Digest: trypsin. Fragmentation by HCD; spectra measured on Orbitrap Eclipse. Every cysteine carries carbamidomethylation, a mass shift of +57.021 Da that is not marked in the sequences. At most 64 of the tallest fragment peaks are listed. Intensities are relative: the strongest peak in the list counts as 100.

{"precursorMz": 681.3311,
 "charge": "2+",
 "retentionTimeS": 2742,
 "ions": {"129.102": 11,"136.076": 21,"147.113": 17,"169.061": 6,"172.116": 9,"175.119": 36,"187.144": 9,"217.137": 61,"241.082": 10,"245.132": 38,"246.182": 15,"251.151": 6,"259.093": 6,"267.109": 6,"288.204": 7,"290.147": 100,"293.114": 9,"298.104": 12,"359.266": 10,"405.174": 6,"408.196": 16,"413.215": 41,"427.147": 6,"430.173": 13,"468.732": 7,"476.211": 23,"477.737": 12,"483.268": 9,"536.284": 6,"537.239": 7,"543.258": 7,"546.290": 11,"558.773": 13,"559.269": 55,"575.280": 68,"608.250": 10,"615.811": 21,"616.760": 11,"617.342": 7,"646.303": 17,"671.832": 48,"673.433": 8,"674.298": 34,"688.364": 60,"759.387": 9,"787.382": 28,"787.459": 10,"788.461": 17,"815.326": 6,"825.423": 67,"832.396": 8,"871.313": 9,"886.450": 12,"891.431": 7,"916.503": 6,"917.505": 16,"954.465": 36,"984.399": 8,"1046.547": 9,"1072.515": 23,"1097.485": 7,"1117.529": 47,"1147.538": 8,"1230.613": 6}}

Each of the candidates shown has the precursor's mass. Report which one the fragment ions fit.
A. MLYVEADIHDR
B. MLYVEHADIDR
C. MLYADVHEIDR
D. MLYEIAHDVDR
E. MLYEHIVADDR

E, namely MLYEHIVADDR. Ion types: b and y; matched: 11 for A, 11 for B, 11 for C, 14 for D and 21 for E.

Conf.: near certain, 99%
Peaks accounted for: 290.15 -> y2, 575.28 -> y5, 825.42 -> y7, 217.14 -> a2, 688.36 -> y6, 559.27 -> y9++, 1117.53 -> y9, 413.22 -> y7++, 245.13 -> b2, 954.47 -> y8, 175.12 -> y1, 674.30 -> b5, 787.38 -> b6, 476.21 -> y4, 1072.52 -> b9, 615.81 -> y10++, 136.08 -> Y immonium, 646.30 -> a5, 408.20 -> b3, 430.17 -> int. YEH, 886.45 -> b7, 477.74 -> y8++, 293.11 -> int. YE, 759.39 -> a6, 543.26 -> int. LYEH, 537.24 -> b4, 468.73 -> y8-H2O++, 267.11 -> int. EH, 405.17 -> y3, 251.15 -> int. HI, 1230.61 -> y10